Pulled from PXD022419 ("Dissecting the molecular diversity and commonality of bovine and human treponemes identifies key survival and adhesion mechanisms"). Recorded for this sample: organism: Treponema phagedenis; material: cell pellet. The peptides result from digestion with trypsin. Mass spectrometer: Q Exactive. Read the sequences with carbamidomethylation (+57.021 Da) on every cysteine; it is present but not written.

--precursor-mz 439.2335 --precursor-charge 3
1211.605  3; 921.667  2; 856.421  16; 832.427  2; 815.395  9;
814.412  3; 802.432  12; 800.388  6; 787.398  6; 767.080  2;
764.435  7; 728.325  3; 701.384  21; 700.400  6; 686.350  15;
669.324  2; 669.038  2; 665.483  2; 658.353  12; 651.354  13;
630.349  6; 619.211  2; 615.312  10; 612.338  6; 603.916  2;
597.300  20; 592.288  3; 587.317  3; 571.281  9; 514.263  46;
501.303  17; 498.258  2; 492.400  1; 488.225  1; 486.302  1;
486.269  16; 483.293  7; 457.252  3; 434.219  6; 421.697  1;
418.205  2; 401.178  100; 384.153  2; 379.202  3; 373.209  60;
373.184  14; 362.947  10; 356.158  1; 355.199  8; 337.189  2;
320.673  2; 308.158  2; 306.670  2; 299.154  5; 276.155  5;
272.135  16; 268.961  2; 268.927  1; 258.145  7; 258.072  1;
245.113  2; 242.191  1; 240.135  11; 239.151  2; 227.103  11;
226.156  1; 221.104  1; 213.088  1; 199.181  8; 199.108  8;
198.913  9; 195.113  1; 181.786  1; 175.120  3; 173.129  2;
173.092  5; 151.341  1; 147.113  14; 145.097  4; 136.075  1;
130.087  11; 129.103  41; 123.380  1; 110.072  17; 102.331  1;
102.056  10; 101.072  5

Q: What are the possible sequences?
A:
* RDEITAQ[Deamidated]KPEK: 0.99

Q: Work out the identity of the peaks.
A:
b3	401.178
y3	373.209
b4	514.263
y1-18	129.103
y6	701.384
b5-18	597.300
y4	501.303
a4	486.269
b2	272.135
b6	686.350
a3	373.184
y1	147.113
y7	802.432
a6	658.353
y1-17	130.087
internal-PE	227.103
Imm-E	102.056
b5	615.312
b7	815.395
y3-18	355.199
internal-PE-28	199.108
y2-18	258.145
y4-18	483.293
y5	630.349
a7	787.398
y5-18	612.338
internal-TA	173.092
y2	276.155
b5-18^2+	299.154
internal-TA-28	145.097
a5	587.317
b3-17	384.153
b5^2+	308.158
y5-18^2+	306.670
b6-17	669.324
internal-KP	226.156